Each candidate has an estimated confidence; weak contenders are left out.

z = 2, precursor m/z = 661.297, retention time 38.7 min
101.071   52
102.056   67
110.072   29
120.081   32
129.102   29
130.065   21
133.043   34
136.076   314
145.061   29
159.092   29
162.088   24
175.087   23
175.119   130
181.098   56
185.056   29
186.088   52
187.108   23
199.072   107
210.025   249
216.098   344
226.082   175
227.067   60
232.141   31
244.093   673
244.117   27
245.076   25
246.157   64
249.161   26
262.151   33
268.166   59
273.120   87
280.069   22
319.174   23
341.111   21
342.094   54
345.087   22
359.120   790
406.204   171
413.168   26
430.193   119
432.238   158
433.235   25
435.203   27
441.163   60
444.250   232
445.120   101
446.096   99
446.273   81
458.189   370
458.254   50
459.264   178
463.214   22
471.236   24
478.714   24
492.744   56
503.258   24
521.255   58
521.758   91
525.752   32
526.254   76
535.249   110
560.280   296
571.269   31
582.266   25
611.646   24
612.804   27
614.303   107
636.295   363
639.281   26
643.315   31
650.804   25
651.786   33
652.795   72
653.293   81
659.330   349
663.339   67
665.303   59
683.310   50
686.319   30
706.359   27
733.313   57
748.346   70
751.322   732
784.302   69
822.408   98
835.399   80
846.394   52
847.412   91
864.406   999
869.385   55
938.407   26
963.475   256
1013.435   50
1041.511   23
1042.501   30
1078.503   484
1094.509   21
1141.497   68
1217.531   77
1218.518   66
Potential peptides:
1. NEDVLDTESSGR [very strong, 99%]
Explained intensity: 56%; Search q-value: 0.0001; Residues the ladder does not order: N1-E2
Fragment annotation:
y1+	175.119
y2+	232.141
y3+	319.174
y4+	406.204
y5+	535.249
y6+	636.295
y7+	751.322
y8+	864.406
y9+	963.475
y10+	1078.503
b2+	244.093
b3+	359.120
b4+	458.189
b5+	571.269
y7-H2O+	733.313
y8-H2O+	846.394
b2-H2O+	226.082
b2-NH3+	227.067
b3-H2O+	341.111
b3-NH3+	342.094
b4-NH3+	441.163
a2+	216.098
a4+	430.193
SG internal	145.061
ED internal	245.076
Imm-E	102.056

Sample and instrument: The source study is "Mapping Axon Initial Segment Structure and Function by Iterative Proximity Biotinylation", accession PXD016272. The material is from Rattus norvegicus. The study maps the proteome of the neuronal axon initial segment by proximity biotinylation in cultured rat hippocampal neurons. BirA* was fused to NF186, Ndel1 or Trim46 to target membrane, cytosolic and microtubule compartments, with a non-targeted mutant (NF186 lacking FIGQY) or a reversed fusion orientation as comparison. Biotinylated proteins were captured on streptavidin and quantified by spectral counts. Sample conditions: strain: Sprague-Dawley; material: primary hippocampal neurons; extract: streptavidin pull-down of biotinylated proteins. The peptides result from digestion with trypsin. Fragmented by HCD.